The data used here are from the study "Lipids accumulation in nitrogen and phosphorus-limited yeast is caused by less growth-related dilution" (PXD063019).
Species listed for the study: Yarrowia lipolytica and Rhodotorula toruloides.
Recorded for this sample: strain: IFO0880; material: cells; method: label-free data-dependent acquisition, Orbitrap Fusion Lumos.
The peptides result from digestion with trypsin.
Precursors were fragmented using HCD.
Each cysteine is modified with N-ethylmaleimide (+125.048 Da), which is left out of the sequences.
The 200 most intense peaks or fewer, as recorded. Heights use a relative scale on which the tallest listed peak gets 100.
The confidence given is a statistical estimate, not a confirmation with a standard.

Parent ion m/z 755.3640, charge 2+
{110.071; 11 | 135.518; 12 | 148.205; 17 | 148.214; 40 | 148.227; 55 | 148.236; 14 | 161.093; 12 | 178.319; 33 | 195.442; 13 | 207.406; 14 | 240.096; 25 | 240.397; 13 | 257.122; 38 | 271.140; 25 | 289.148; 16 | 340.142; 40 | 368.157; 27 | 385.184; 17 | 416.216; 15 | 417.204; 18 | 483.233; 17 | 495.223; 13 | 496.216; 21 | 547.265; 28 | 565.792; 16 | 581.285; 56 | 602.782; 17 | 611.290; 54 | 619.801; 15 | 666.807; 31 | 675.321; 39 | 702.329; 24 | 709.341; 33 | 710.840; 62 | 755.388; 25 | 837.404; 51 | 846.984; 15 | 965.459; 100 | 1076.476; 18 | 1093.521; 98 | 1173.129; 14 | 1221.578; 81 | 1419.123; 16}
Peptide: MAHLQQQQQQQAA (very strong, 99%)
Mods: none; Calculated mass: 1508.7154 Da; Error: -1.3 ppm; Share of listed intensity explained: 68%; Bonds covered: 9 of 12; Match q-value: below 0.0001
Ion assignments: 110.071 (imm(H)) | 161.093 (y2+) | 257.122 (internal QQ) | 271.140 (y3-H2O+) | 289.148 (y3+) | 340.142 (b3+) | 385.184 (internal QQQ) | 417.204 (y4+) | 483.233 (b8++) | 547.265 (b9++) | 581.285 (b5+) | 602.782 (b10-NH3++) | 611.290 (b10++) | 666.807 (b11-NH3++) | 675.321 (b11++) | 702.329 (b12-NH3++) | 709.341 (b6+) | 710.840 (b12++) | 837.404 (b7+) | 965.459 (b8+) | 1076.476 (b9-NH3+) | 1093.521 (b9+) | 1221.578 (b10+)